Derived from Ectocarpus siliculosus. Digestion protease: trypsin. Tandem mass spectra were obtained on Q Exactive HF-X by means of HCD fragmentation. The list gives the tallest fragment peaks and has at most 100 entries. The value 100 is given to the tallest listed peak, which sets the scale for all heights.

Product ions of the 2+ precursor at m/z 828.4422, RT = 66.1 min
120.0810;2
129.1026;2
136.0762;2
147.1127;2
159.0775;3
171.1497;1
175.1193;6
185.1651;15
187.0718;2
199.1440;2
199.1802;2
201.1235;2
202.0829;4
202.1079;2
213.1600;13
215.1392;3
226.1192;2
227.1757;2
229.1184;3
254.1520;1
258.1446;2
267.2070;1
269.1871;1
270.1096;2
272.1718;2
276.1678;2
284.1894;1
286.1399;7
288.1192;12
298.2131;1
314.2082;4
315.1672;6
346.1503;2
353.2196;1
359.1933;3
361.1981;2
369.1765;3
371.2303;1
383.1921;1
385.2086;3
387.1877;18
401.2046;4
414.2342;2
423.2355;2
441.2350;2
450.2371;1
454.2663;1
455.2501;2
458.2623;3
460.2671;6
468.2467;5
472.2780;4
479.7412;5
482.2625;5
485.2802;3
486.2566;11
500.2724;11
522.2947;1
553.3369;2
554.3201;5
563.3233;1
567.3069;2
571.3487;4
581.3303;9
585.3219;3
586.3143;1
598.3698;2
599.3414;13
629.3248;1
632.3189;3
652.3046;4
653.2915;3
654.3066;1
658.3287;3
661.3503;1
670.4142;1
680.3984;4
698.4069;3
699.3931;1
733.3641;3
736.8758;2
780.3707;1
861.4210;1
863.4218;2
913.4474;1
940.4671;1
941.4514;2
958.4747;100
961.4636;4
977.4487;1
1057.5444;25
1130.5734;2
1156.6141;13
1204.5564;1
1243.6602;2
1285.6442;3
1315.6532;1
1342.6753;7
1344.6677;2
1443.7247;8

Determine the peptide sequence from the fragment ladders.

With a charge of 2+, the precursor at m/z 828.4422 amounts to 1654.870 Da as a neutral molecule.

Series: y; read from: C-terminus; start: water plus a proton (19.018):
y1 175.1193: +156.1015 = R
y2 361.1981: +186.0788 = W
y3 460.2671: +99.0690 = V
y5 632.3189: +172.0518 = maybe D + G; order not shown
y6 733.3641: +101.0452 = T
y7 861.4210: +128.0569 = Q
y8 958.4747: +97.0537 = P
y9 1057.5444: +99.0697 = V
y10 1156.6141: +99.0697 = V
y11 1285.6442: +129.0301 = E
y12 1342.6753: +57.0311 = G
y13 1443.7247: +101.0494 = T
End of the y ladder to MH+: 212.15 = maybe L/I + V; order not shown

b ions read from the N-terminal end; the starting point is a proton (1.007):
b2 213.1600: +212.1527 = maybe L/I + V; order not shown
b3 314.2082: +101.0482 = T
b4 371.2303: +57.0221 = G
b5 500.2724: +129.0421 = E
b6 599.3414: +99.0690 = V
b7 698.4069: +99.0655 = V

Combined: <212.1527>TGEVVPQT<172.0518>VWR. These steps give only the mass of each gap.

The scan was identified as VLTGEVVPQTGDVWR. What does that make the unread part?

212.1527: VL, 212.152 by calculation
172.0518: GD, 172.048 by calculation
Total: 1654.868 Da calculated, 1654.870 Da from the precursor.

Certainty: 99%
Fragment annotation: 175.1193 is y1+ | 361.1981 is y2+ | 460.2671 is y3+ | 632.3189 is y5+ | 733.3641 is y6+ | 861.4210 is y7+ | 958.4747 is y8+ | 479.7412 is y8++ | 1057.5444 is y9+ | 1156.6141 is y10+ | 1285.6442 is y11+ | 1342.6753 is y12+ | 1443.7247 is y13+ | 213.1600 is b2+ | 314.2082 is b3+ | 371.2303 is b4+ | 500.2724 is b5+ | 599.3414 is b6+ | 698.4069 is b7+ | 940.4671 is y8-H2O+ | 941.4514 is y8-NH3+ | 353.2196 is b4-H2O+ | 482.2625 is b5-H2O+ | 581.3303 is b6-H2O+ | 680.3984 is b7-H2O+ | 185.1651 is a2+ | 472.2780 is a5+ | 571.3487 is a6+ | 670.4142 is a7+ | 159.0775 is TG internal | 171.1497 is VV-CO internal | 187.0718 is GE internal | 199.1440 is VV internal | 201.1235 is EV-CO internal | 215.1392 is LT internal | 226.1192 is PQ internal | 229.1184 is EV internal | 270.1096 is TGE-H2O internal | 286.1399 is GEV internal | 288.1192 is TGE internal | 385.2086 is GEVV internal | 387.1877 is TGEV internal | 401.2046 is LTGE internal